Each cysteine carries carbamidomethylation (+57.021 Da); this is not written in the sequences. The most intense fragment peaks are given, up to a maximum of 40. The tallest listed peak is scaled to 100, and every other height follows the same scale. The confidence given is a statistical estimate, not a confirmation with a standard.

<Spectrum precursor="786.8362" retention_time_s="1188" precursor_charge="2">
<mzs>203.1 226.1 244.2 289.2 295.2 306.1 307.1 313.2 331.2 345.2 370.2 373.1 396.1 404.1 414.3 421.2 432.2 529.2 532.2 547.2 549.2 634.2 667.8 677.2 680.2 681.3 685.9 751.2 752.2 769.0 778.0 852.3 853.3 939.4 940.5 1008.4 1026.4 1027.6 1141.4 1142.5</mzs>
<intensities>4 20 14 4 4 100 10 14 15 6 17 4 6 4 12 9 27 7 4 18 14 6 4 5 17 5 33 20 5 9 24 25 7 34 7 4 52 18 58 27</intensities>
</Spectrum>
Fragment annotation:
- y2, 306.1
- y3, 421.2
- y4, 549.2
- y5, 680.2
- y6, 751.2
- y7, 852.3
- y8, 939.4
- y9, 1026.4
- y10, 1141.4
- y12^2, 685.9
- b2, 203.1
- b3, 331.2
- b4, 432.2
- b5, 547.2
- b6, 634.2
- y2-NH3, 289.2
- y4-NH3, 532.2
- y9-H2O, 1008.4
- b3-H2O, 313.2
- b4-H2O, 414.3
- b5-H2O, 529.2
- prec-H2O^2, 778.0
- y5 isotope, 681.3
- y6 isotope, 752.2
- y7 isotope, 853.3
- y8 isotope, 940.5
- y9 isotope, 1027.6
- y10 isotope, 1142.5
Proposed sequence: SDKTDSSTAMQDMR
Match confidence: almost certain, 99%
Competing matches: none in contention
Formula: C59H101N19O27S2; Monoisotopic mass: 1571.6556 Da; Mass error: +1.4 ppm; Matched intensity: 85%; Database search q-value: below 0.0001; From protein: Uncharacterized protein YtxH (ytxH, P40780)

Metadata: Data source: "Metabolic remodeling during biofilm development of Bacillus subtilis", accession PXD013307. Taxonomy: Bacillus subtilis subsp. subtilis NCIB 3610 = ATCC 6051 = DSM 10. Conditions of this sample: strain: NCIB 3610; material: pellicle biofilm cells; time: 32 h. Proteins were cut into peptides with trypsin. Fragmentation method: HCD. Fragment masses are of low resolution, good to about 0.5 m/z.